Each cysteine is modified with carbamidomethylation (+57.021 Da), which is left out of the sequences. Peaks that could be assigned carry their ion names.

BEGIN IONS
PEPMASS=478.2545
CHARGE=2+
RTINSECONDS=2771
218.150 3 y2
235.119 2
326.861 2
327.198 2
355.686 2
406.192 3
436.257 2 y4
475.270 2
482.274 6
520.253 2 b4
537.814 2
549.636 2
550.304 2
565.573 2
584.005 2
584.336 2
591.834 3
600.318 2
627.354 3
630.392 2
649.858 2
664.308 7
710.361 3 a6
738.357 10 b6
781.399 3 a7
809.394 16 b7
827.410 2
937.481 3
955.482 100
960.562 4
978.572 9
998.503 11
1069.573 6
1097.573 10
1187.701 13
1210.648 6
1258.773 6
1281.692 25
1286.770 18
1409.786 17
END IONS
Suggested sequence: TFRDAFAK, probability 90%
Error: +2.2 ppm; Matched intensity: 12%; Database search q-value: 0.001; Observed mass: 954.494 Da; Residues the ladder does not order: T1-D4, A5-F6
Another precursor seems to contribute: REEIERGQVLAKPGTIKPHTK, 5+, precursor 478.28. Ions: y4 at 482.27 | y9 at 978.57 | b8 at 998.50 | b9 at 1097.57 | b10 at 1210.65 | b11 at 1281.69 | b12 at 1409.79

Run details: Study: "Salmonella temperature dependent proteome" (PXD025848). Derived from Salmonella enterica subsp. enterica serovar Typhimurium str. 14028S. Protease: trypsin. The spectra were recorded on Q Exactive.